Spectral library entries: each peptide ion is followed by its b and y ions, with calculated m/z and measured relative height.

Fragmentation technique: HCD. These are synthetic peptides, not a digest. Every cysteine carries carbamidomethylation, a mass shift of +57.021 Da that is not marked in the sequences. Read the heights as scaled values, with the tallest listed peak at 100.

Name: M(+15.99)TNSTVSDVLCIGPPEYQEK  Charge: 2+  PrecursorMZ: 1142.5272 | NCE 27
1921.921 ... 2 (y17);
1834.889 ... 4 (y16);
1733.841 ... 8 (y15);
1634.773 ... 29 (y14);
1547.741 ... 7 (y13);
1432.714 ... 7 (y12);
1394.629 ... 4 (b13);
1337.608 ... 5 (b12);
1333.646 ... 26 (y11);
1224.524 ... 3 (b11);
1220.562 ... 33 (y10);
1064.493 ... 5 (b10);
1060.531 ... 19 (y9);
951.409 ... 6 (b9);
947.447 ... 100 (y8);
890.425 ... 56 (y7);
852.340 ... 7 (b8);
793.373 ... 7 (y6);
737.313 ... 2 (b7);
650.281 ... 6 (b6);
567.277 ... 10 (y4);
551.213 ... 4 (b5);
450.165 ... 6 (b4);
404.214 ... 6 (y3);
363.133 ... 7 (b3);
276.155 ... 3 (y2);
249.090 ... 14 (b2);
147.113 ... 2 (y1)

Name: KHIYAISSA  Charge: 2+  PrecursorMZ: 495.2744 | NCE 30
900.494 ... 4 (b8);
813.462 ... 34 (b7);
726.430 ... 62 (b6);
613.346 ... 49 (b5);
542.309 ... 15 (b4);
450.751 ... 7 (b8^2);
407.235 ... 11 (b7^2);
379.245 ... 29 (b3);
377.203 ... 5 (y4);
363.719 ... 6 (b6^2);
307.176 ... 7 (b5^2);
266.161 ... 19 (b2);
264.119 ... 41 (y3);
177.087 ... 100 (y2)

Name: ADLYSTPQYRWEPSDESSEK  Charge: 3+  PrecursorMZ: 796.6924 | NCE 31
1737.771 ... 2 (y14);
1640.719 ... 1 (y13);
1512.660 ... 2 (y12);
1349.597 ... 3 (y11);
1193.496 ... 4 (y10);
1101.503 ... 7 (y18^2);
1044.961 ... 48 (y17^2);
1013.445 ... 1 (b17^2);
1007.416 ... 3 (y9);
963.429 ... 100 (y16^2);
919.913 ... 28 (y15^2);
878.374 ... 38 (y8);
869.389 ... 94 (y14^2);
820.863 ... 3 (y13^2);
781.321 ... 4 (y7);
756.834 ... 4 (y12^2);
694.289 ... 4 (y6);
675.302 ... 3 (y11^2);
651.298 ... 1 (b6);
579.262 ... 19 (y5);
550.251 ... 2 (b5);
463.219 ... 4 (b4);
450.219 ... 15 (y4);
439.691 ... 4 (y8^2);
363.187 ... 10 (y3);
300.155 ... 46 (b3);
276.155 ... 7 (y2);
187.071 ... 16 (b2);
147.113 ... 12 (y1)

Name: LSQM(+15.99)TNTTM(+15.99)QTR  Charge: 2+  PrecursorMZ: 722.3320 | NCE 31
1115.482 ... 48 (y9);
968.447 ... 100 (y8);
867.399 ... 65 (y7);
753.356 ... 52 (y6);
652.308 ... 42 (y5);
622.274 ... 27 (y10^2);
558.245 ... 9 (y9^2);
551.261 ... 24 (y4);
476.217 ... 22 (b4);
404.225 ... 25 (y3);
329.182 ... 17 (b3);
276.167 ... 20 (y2);
201.123 ... 13 (b2);
175.119 ... 20 (y1)

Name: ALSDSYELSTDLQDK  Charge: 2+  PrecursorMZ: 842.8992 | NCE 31
1500.670 ... 30 (y13);
1413.638 ... 18 (y12);
1298.611 ... 25 (y11);
1211.579 ... 35 (y10);
1182.516 ... 1 (b11);
1048.516 ... 61 (y9);
919.473 ... 71 (y8);
879.409 ... 2 (b8);
807.381 ... 23 (y14^2);
806.389 ... 100 (y7);
766.325 ... 6 (b7);
719.357 ... 35 (y6);
637.283 ... 4 (b6);
618.309 ... 23 (y5);
503.282 ... 36 (y4);
474.219 ... 10 (b5);
390.198 ... 24 (y3);
387.187 ... 8 (b4);
272.160 ... 14 (b3);
262.140 ... 23 (y2);
185.128 ... 57 (b2);
147.113 ... 6 (y1)

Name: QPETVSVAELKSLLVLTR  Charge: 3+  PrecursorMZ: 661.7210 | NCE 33
1242.778 ... 10 (y11);
1171.741 ... 9 (y10);
1054.542 ... 2 (b10);
1042.698 ... 14 (y9);
929.614 ... 36 (y8);
928.049 ... 2 (y17^2);
879.522 ... 12 (y16^2);
815.001 ... 18 (y15^2);
801.519 ... 100 (y7);
764.477 ... 26 (y14^2);
714.943 ... 82 (y13^2);
714.487 ... 23 (y6);
671.427 ... 13 (y12^2);
621.893 ... 25 (y11^2);
601.403 ... 34 (y5);
586.374 ... 6 (y10^2);
521.853 ... 11 (y9^2);
488.319 ... 25 (y4);
465.311 ... 13 (y8^2);
389.251 ... 14 (y3);
276.167 ... 6 (y2);
175.119 ... 9 (y1)

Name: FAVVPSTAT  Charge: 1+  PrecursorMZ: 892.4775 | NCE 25
773.419 ... 7 (b8);
702.382 ... 3 (b7);
601.334 ... 1 (b6);
575.304 ... 10 (y6);
514.302 ... 2 (b5);
476.235 ... 100 (y5);
417.250 ... 9 (b4);
318.181 ... 24 (b3);
292.150 ... 2 (y3);
219.113 ... 4 (b2)

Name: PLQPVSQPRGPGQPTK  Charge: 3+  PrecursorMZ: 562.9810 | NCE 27
1152.612 ... 1 (y11);
937.521 ... 2 (y9);
795.442 ... 10 (y15^2);
750.414 ... 2 (b7);
738.900 ... 26 (y14^2);
674.870 ... 100 (y13^2);
671.865 ... 2 (b13^2);
626.344 ... 3 (y12^2);
607.836 ... 2 (b12^2);
576.810 ... 7 (y11^2);
533.294 ... 1 (y10^2);
469.264 ... 4 (y9^2);
345.213 ... 4 (y3);
339.203 ... 21 (b3);
211.144 ... 14 (b2);
147.113 ... 2 (y1)

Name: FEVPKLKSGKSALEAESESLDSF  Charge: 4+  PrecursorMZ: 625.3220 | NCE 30
1009.526 ... 19 (b19^2);
966.010 ... 13 (b18^2);
901.488 ... 10 (b17^2);
857.972 ... 27 (b16^2);
793.451 ... 13 (b15^2);
778.401 ... 12 (b22^3);
757.932 ... 12 (b14^2);
749.390 ... 8 (b21^3);
693.411 ... 5 (b13^2);
673.353 ... 18 (b19^3);
644.342 ... 11 (b18^3);
636.869 ... 2 (b12^2);
601.334 ... 12 (b5);
572.317 ... 7 (b16^3);
529.303 ... 5 (b15^3);
505.624 ... 1 (b14^3);
376.187 ... 11 (b3);
368.145 ... 5 (y3);
277.118 ... 61 (b2);
253.118 ... 55 (y2);
166.086 ... 100 (y1)

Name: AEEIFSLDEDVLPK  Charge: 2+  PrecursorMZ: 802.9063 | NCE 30
1404.726 ... 4 (y12);
1275.683 ... 10 (y11);
1162.599 ... 61 (y10);
1015.531 ... 49 (y9);
928.499 ... 18 (y8);
815.415 ... 22 (y7);
700.388 ... 7 (y6);
590.282 ... 3 (b5);
581.803 ... 3 (y10^2);
571.345 ... 5 (y5);
456.318 ... 10 (y4);
443.214 ... 21 (b4);
357.250 ... 16 (y3);
330.130 ... 100 (b3);
244.166 ... 47 (y2);
201.087 ... 71 (b2);
147.113 ... 7 (y1)

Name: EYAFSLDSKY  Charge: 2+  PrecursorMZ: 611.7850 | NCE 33
1093.520 ... 4 (y9);
1041.489 ... 8 (b9);
930.457 ... 53 (y8);
913.394 ... 3 (b8);
859.420 ... 53 (y7);
826.362 ... 2 (b7);
712.351 ... 100 (y6);
711.335 ... 1 (b6);
625.319 ... 34 (y5);
598.251 ... 3 (b5);
521.248 ... 2 (b9^2);
512.235 ... 47 (y4);
511.219 ... 4 (b4);
430.213 ... 4 (y7^2);
397.208 ... 55 (y3);
364.150 ... 21 (b3);
310.176 ... 39 (y2);
293.113 ... 51 (b2);
182.081 ... 37 (y1)

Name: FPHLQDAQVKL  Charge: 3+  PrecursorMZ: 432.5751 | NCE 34
937.453 ... 5 (b8);
914.531 ... 12 (y8);
809.394 ... 10 (b7);
801.446 ... 8 (y7);
738.357 ... 17 (b6);
673.388 ... 9 (y6);
623.330 ... 6 (b5);
574.825 ... 10 (y10^2);
558.361 ... 13 (y5);
526.298 ... 12 (y9^2);
495.271 ... 16 (b4);
487.324 ... 12 (y4);
405.201 ... 3 (b7^2);
382.187 ... 51 (b3);
369.682 ... 18 (b6^2);
359.265 ... 26 (y3);
312.169 ... 8 (b5^2);
260.197 ... 100 (y2);
248.139 ... 1 (b4^2);
245.128 ... 6 (b2);
191.597 ... 3 (b3^2);
132.102 ... 21 (y1)

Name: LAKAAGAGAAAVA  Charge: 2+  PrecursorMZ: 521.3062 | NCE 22
952.557 ... 2 (b12);
928.521 ... 1 (y12);
857.484 ... 7 (y11);
853.489 ... 13 (b11);
782.452 ... 84 (b10);
729.389 ... 3 (y10);
711.415 ... 18 (b9);
640.378 ... 9 (b8);
583.356 ... 2 (b7);
530.293 ... 2 (y7);
512.319 ... 10 (b6);
476.782 ... 70 (b12^2);
402.235 ... 3 (y5);
391.730 ... 100 (b10^2);
384.261 ... 4 (b4);
356.211 ... 15 (b9^2);
331.198 ... 4 (y4);
313.223 ... 5 (b3);
260.160 ... 16 (y3);
189.123 ... 3 (y2);
185.128 ... 7 (b2)